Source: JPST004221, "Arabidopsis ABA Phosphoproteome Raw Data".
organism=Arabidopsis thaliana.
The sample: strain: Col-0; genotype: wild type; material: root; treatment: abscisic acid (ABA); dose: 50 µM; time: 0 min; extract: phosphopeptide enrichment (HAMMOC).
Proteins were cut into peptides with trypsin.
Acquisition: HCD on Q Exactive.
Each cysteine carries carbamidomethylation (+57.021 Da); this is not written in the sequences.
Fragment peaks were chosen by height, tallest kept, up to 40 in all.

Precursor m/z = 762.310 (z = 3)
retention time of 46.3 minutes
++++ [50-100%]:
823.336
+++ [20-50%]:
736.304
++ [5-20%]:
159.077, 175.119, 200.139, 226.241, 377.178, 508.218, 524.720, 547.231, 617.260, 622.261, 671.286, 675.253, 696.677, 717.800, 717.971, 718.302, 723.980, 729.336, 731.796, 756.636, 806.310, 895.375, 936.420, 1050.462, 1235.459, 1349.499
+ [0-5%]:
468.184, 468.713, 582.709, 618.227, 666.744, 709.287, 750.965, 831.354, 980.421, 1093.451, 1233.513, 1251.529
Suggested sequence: ASS[Phospho]GIEAHSDEANISNNMSDR
Confidence: 0.80
Other contenders: ASSGIEAHS[Phospho]DEANISNNMSDR (confidence 0.10); AS[Phospho]SGIEAHSDEANISNNMSDR (confidence 0.05)
Positional isomers that this scan does not fully resolve.
Neutral mass: 2283.908 Da
Fragment assignments under the best match: 159.077 -> b2, 175.119 -> y1, 377.178 -> y3, 468.713 -> y8^2, 508.218 -> y4, 582.709 -> b11^2, 617.260 -> y11-NH3^2, 618.227 -> b12^2, 622.261 -> y5, 666.744 -> b13-NH3^2, 675.253 -> b13^2, 717.800 -> y13-H2O^2, 718.302 -> y13-H2O^2 13C, 731.796 -> b14^2, 736.304 -> y6, 756.636 -> prec-NH3^3, 806.310 -> y7-NH3, 823.336 -> y7, 895.375 -> y16^2, 936.420 -> y8, 980.421 -> y18^2, 1050.462 -> y9, 1233.513 -> y11-NH3, 1235.459 -> b12, 1251.529 -> b13-H3PO4, 1349.499 -> b13